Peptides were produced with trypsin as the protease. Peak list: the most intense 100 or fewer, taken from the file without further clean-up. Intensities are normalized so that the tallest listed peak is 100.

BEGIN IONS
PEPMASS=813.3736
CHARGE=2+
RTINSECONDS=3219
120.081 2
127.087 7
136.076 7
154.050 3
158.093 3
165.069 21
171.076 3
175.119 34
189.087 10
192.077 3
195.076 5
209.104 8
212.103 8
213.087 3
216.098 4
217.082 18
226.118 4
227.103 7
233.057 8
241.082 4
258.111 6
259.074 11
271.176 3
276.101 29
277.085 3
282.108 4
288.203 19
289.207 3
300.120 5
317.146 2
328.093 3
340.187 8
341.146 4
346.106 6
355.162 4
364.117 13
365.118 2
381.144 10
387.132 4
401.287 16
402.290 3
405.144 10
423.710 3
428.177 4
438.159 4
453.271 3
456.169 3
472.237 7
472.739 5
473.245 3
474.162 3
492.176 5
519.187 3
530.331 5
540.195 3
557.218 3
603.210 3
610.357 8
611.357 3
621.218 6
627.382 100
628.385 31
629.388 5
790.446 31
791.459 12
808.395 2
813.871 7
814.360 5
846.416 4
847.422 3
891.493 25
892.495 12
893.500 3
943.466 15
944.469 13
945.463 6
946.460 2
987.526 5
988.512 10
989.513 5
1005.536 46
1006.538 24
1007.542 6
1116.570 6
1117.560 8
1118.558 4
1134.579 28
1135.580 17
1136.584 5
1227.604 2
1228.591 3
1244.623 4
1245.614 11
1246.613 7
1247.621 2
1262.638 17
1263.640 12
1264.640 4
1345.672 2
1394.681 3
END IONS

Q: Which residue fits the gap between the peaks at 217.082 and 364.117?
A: The peaks are 147.035 apart, matching methionine (M) with oxidation with residue mass 147.035.

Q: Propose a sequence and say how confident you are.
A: SEM(ox)QENTYPEILR, probability 0.99

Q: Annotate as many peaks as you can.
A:
immonium Y 136.076
y1-17 158.093
y1 175.119
a2 189.087
int NT 216.098
b2 217.082
int PE 227.103
int QE 258.111
int EM(ox)-18 259.074
y2-17 271.176
int M(ox)Q 276.101
int EM(ox) 277.085
y2 288.203
y2 iso1 289.207
b3-64 300.120
int PEI 340.187
b3-18 346.106
b3 364.117
b3 iso1 365.118
int EM(ox)Q-18 387.132
y3 401.287
y3 iso1 402.290
int EM(ox)Q 405.144
b4-64 428.177
int PEIL 453.271
b4-18 474.162
b4 492.176
int M(ox)QEN 519.187
y4 530.331
b5-64 557.218
b5-18 603.210
y5-17 610.357
y5-17 iso1 611.357
b5 621.218
y5 627.382
y5 iso1 628.385
y5 iso2 629.388
y6 790.446
y7 891.493
y7 iso1 892.495
y7 iso2 893.500
y8-18 987.526
y8-17 988.512
y8-17 iso1 989.513
y8 1005.536
y8 iso1 1006.538
y8 iso2 1007.542
y9-18 1116.570
y9-17 1117.560
y9-17 iso1 1118.558
y9 1134.579
y9 iso1 1135.580
y9 iso2 1136.584
y10-18 1244.623
y10-17 1245.614
y10-17 iso1 1246.613
y10-17 iso2 1247.621
y10 1262.638
y10 iso1 1263.640
y10 iso2 1264.640
y11-64 1345.672

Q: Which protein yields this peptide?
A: RNA helicase (PTSG_12843, F2UN04, Salpingoeca rosetta), residues 294 to 306.

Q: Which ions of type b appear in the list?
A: b2, b3, b4 and b5.

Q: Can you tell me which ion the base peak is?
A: The peak at m/z 627.382 is assigned to y5, which represents the last 5 residues (PEILR), charge 1+.